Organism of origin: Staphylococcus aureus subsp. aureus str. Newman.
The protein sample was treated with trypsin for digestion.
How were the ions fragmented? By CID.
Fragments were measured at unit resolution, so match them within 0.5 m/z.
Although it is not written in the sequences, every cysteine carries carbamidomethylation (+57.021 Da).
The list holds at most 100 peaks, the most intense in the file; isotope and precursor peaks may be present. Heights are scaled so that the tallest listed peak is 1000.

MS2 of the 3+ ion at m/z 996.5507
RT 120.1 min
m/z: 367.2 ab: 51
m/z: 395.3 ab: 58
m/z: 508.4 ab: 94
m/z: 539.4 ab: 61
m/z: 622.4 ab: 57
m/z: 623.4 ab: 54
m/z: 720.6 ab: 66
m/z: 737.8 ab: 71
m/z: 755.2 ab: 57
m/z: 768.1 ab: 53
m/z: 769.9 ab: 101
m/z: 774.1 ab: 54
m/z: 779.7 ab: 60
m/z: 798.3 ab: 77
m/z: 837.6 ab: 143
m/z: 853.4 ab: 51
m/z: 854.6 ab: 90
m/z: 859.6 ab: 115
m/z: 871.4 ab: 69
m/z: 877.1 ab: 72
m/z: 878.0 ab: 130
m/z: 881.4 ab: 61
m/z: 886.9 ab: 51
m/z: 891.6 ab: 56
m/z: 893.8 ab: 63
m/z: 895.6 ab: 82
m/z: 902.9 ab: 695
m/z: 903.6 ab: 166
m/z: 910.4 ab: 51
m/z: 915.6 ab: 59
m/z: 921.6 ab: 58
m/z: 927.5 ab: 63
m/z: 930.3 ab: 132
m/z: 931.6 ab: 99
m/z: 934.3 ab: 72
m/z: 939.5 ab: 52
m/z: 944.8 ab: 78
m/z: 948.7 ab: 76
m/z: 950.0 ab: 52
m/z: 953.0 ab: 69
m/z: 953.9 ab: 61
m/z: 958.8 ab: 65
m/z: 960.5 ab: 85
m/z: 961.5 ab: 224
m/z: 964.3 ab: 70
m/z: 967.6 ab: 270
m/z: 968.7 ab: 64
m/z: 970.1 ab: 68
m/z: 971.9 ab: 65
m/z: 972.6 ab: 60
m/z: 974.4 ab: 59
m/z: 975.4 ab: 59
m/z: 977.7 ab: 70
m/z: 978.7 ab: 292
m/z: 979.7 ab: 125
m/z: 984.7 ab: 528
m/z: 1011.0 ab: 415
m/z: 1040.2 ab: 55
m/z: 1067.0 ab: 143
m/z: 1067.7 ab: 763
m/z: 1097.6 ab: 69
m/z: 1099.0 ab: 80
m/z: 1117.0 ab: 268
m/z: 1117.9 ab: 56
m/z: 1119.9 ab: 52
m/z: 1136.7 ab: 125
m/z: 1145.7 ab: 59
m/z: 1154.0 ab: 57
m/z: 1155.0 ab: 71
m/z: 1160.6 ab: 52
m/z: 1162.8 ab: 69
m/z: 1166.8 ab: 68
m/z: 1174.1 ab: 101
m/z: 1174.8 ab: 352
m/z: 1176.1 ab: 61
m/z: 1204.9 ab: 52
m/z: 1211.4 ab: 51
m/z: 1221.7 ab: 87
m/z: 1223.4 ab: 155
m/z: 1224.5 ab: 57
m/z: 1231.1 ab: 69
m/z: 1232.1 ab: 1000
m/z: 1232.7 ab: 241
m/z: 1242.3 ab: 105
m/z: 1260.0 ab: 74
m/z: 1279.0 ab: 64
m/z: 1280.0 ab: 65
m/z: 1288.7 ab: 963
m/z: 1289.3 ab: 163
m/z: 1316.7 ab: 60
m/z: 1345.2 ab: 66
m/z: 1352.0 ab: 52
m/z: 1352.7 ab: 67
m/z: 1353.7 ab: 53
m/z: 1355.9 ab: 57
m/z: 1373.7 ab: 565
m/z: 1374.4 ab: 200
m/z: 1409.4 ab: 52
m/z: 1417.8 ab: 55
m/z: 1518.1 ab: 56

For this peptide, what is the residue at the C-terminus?
That is lysine (K).

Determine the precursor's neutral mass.
It is 2986.630 Da, since (m/z − 1.00728) × 3 gives that value.

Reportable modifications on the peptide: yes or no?
Yep: a heavy SILAC label on K18 and a heavy SILAC label on K28.

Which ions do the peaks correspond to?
[(1136.7, "y10"), (769.9, "y14²⁺"), (902.9, "y17²⁺"), (1011.0, "y19²⁺"), (1067.7, "y20²⁺"), (1117.0, "y21²⁺"), (1174.8, "y22²⁺"), (1232.1, "y23²⁺"), (1288.7, "y24²⁺"), (859.6, "y24³⁺"), (1345.2, "y25²⁺"), (1373.7, "y26²⁺"), (1223.4, "y23-H2O²⁺"), (395.3, "b4-NH3"), (508.4, "b5-NH3"), (622.4, "b6-H2O"), (837.6, "b8-NH3"), (854.6, "y16²⁺ or b8"), (967.6, "b9 or y18²⁺")]

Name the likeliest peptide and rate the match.
QLGIIDDVISEPLGGAHK[+8.0142]DIEQQALAIK[+8.0142]
Reliability: 0.99

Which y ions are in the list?
y10, y14, y17, y19, y20, y21, y22, y23, y24, y25 and y26.

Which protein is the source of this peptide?
Acetyl-coenzyme A carboxylase carboxyl transferase subunit alpha (accA, A6QHN4), residues 253 to 280.